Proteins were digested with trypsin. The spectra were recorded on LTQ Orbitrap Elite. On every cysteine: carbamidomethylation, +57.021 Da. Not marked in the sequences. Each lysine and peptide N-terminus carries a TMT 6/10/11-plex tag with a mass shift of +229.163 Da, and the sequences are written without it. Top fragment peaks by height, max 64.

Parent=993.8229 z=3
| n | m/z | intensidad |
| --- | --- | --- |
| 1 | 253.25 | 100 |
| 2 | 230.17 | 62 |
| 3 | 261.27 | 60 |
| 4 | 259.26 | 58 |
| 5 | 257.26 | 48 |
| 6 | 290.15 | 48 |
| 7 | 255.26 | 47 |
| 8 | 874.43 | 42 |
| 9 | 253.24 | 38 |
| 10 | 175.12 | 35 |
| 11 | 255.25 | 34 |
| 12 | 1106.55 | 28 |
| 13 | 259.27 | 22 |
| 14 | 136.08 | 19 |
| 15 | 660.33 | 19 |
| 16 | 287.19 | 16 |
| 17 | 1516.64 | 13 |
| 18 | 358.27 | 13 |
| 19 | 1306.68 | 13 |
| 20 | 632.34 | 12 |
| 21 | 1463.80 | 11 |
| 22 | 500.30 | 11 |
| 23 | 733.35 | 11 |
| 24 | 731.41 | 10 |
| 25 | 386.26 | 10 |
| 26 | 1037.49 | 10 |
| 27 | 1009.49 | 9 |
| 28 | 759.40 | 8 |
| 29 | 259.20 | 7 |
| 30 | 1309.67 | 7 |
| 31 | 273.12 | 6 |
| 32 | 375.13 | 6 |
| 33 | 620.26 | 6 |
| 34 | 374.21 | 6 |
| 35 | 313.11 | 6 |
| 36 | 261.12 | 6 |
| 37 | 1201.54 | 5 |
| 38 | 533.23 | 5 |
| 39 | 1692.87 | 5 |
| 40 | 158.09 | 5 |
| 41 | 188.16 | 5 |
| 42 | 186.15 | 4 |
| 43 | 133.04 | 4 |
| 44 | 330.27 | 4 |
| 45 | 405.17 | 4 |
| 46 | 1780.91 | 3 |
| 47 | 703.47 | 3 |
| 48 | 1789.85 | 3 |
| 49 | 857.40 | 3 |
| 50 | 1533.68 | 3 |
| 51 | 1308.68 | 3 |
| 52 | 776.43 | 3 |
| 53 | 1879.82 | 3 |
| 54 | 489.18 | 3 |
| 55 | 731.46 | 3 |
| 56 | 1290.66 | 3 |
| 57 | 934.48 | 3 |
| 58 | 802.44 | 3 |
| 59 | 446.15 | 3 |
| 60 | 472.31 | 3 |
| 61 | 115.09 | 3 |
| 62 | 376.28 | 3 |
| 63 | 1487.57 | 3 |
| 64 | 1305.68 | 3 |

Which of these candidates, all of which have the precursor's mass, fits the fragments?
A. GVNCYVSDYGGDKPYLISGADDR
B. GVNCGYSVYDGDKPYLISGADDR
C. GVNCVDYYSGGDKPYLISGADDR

Answer: C (GVNCVDYYSGGDKPYLISGADDR). The b and y ion matches total 15 for A, 14 for B and 18 for C.

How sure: 0.99
Peak annotations: 133.04 [imm C(cam)], 136.08 [imm Y], 158.09 [y1-NH3], 175.12 [y1], 230.17 [tag ion], 259.20 [a1], 273.12 [y2-NH3], 287.19 [b1], 290.15 [y2], 358.27 [a2], 374.21 [PYL internal], 375.13 [CVD internal], 386.26 [b2], 405.17 [y3], 472.31 [a3], 489.18 [NCVD internal], 500.30 [b3], 533.23 [y5], 620.26 [y6], 632.34 [a4], 660.33 [b4], 731.41 [a5], 731.46 [KPYL internal], 733.35 [y7], 759.40 [b5], 857.40 [b6-NH3], 874.43 [b6], 1009.49 [y9], 1037.49 [b7], 1106.55 [y10], 1463.80 [y11], 1516.64 [b12], 1692.87 [y14]